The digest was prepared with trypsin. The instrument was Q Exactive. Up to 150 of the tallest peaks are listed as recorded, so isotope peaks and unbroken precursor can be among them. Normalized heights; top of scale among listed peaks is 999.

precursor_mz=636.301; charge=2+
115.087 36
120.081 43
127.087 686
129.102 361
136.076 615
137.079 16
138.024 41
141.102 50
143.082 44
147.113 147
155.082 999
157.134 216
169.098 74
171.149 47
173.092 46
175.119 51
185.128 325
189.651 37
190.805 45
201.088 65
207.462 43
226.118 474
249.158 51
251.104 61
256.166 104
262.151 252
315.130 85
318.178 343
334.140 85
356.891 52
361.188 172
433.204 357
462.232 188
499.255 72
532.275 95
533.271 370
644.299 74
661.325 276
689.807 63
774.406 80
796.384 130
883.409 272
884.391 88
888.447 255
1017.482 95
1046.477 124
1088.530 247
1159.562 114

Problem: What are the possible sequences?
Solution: GPAYSYTVDGNK 0.99

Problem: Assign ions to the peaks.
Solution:
147.113: y1 +K
318.178: y3 +GN
433.204: y4 +D
532.275: y5 +V
796.384: y7 +YT
883.409: y8 +S
1046.477: y9 +Y
155.082: b2 +GP
226.118: b3 +A
129.102: y1-18
127.087: a2
141.102: internal PA-28
169.098: internal PA
251.104: internal YS
136.076: immonium Y
137.079: immonium Y+i

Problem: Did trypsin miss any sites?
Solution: There are none.

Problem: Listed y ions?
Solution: y1, y3, y4, y5, y7, y8 and y9.